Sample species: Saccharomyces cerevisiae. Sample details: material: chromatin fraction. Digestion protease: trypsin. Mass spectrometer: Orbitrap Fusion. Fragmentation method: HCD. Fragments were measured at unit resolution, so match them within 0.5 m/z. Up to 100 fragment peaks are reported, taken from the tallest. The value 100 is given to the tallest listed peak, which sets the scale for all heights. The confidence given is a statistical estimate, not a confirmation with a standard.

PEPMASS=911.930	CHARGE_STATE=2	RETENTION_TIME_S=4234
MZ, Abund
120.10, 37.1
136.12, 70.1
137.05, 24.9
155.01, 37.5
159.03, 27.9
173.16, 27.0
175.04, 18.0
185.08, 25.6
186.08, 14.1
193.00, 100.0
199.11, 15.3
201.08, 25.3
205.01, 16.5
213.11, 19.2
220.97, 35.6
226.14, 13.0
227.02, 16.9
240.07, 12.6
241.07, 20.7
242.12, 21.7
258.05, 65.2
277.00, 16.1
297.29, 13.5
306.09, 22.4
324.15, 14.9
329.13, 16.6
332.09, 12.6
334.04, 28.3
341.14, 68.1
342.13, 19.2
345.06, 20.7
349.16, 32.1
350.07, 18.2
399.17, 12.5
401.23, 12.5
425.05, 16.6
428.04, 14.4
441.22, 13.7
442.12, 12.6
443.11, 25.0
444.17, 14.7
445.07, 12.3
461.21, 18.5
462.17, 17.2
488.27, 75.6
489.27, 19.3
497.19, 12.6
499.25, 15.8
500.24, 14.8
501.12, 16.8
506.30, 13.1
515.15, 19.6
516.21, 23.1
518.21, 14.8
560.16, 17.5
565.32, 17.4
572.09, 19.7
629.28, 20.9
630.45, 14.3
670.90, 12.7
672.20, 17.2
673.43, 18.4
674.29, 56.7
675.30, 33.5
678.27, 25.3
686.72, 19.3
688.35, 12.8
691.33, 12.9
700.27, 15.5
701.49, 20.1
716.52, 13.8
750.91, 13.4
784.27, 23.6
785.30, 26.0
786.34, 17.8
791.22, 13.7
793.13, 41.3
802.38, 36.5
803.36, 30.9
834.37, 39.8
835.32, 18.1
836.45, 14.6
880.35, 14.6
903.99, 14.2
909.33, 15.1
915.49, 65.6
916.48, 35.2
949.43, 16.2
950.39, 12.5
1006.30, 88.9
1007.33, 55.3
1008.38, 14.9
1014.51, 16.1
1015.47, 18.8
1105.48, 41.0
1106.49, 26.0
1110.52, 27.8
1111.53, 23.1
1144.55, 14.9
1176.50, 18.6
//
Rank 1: GYQESDEVIQWFWK[+8.0142] (0.99)
Mods: a heavy SILAC label on K14
Chemical formula: C80[13C]6H115N17[15N]2O25
Calculated mass: 1821.8453 Da
Backbone bonds with an ion: 11 of 13
Protein: E3 ubiquitin-protein ligase RSP5 (RSP5, P39940)
Position in protein: 707-720
Neutral mass: 1821.845 Da
Order not fixed by the main ion series: G1-Y2, D6-E7
Interpreted peaks: 120.10 immonium F; 136.12 immonium Y; 155.01 y1; 159.03 immonium W; 193.00 a2; 220.97 b2; 324.15 y2-NH3; 332.09 b3-NH3; 341.14 y2; 349.16 b3; 461.21 b4-NH3; 488.27 y3; 489.27 y3 isotope; 565.32 b5; 673.43 y10^2; 674.29 y4; 785.30 y5-NH3; 791.22 b7-H2O; 802.38 y5; 915.49 y6; 916.48 y6 isotope; 1014.51 y7